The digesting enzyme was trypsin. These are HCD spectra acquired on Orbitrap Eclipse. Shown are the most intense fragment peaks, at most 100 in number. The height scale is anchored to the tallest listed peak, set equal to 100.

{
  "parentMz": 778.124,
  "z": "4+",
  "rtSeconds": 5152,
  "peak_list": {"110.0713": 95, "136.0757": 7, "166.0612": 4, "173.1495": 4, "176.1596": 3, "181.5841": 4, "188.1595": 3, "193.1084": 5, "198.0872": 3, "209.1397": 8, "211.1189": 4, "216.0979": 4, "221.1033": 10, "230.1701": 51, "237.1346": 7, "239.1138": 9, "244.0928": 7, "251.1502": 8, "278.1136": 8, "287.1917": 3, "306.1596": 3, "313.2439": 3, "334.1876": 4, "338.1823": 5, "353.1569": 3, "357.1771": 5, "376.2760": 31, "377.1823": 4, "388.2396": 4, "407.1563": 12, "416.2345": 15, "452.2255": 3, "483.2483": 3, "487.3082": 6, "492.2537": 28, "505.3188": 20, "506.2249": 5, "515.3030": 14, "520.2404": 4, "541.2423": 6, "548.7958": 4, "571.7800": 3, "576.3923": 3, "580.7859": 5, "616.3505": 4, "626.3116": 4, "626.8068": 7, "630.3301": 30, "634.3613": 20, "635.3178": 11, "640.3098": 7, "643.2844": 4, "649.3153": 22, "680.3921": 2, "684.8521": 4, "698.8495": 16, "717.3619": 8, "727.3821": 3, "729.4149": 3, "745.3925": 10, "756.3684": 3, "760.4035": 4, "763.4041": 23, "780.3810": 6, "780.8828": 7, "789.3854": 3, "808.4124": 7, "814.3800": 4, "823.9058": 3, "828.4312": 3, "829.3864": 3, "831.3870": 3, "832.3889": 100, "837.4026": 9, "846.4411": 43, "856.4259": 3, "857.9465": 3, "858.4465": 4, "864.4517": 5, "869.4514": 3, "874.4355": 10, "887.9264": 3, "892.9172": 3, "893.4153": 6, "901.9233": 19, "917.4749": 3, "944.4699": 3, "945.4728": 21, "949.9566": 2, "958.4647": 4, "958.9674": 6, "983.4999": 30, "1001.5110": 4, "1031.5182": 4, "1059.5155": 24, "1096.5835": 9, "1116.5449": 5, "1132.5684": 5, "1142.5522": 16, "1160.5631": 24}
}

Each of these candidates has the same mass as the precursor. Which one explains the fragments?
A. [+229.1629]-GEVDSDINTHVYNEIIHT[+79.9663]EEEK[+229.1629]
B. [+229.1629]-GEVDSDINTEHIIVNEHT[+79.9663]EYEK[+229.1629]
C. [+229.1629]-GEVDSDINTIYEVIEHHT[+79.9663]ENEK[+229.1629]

Option A. A count of matched b and y ions gives 20 for A, 11 for B and 12 for C.

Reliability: 99%
Peak assignments: [(376.28, "y1"), (505.32, "y2"), (634.36, "y3"), (763.40, "y4"), (541.24, "y6++"), (287.19, "b1"), (416.23, "b2"), (515.30, "b3"), (630.33, "b4"), (717.36, "b5"), (832.39, "b6"), (945.47, "b7"), (1059.52, "b8"), (1160.56, "b9"), (649.32, "b10++"), (698.85, "b11++"), (780.38, "b12++"), (837.40, "b13++"), (901.92, "b14++"), (958.46, "b15++"), (616.35, "y3-H2O"), (745.39, "y4-H2O"), (846.44, "y5-H3PO4"), (983.50, "y6-H3PO4"), (492.25, "y6-H3PO4++"), (1096.58, "y7-H3PO4"), (548.80, "y7-H3PO4++"), (808.41, "y11-H3PO4++"), (857.95, "y12-H3PO4++"), (814.38, "b6-H2O"), (1142.55, "b9-H2O"), (640.31, "b10-H2O++"), (892.92, "b14-H2O++"), (893.42, "b14-NH3++"), (949.96, "b15-NH3++"), (388.24, "a2"), (487.31, "a3"), (917.47, "a7"), (1031.52, "a8"), (1132.57, "a9"), (198.09, "int. NT-H2O"), (209.14, "int. HV-CO"), (211.12, "int. TH-CO"), (216.10, "int. NT"), (221.10, "int. TH-H2O"), (237.13, "int. HV"), (239.11, "int. TH"), (244.09, "int. NE"), (251.15, "int. IH"), (278.11, "int. YN"), (338.18, "int. THV"), (353.16, "int. NTH"), (357.18, "int. NEI"), (377.18, "int. VYN"), (407.16, "int. YNE"), (452.23, "int. NTHV"), (506.22, "int. VYNE"), (520.24, "int. YNEI"), (110.07, "Imm-H"), (136.08, "Imm-Y"), (230.17, "tag ion"), (780.88, "b12++ iso1"), (858.45, "y12-H3PO4++ iso1"), (958.97, "b15++ iso1")]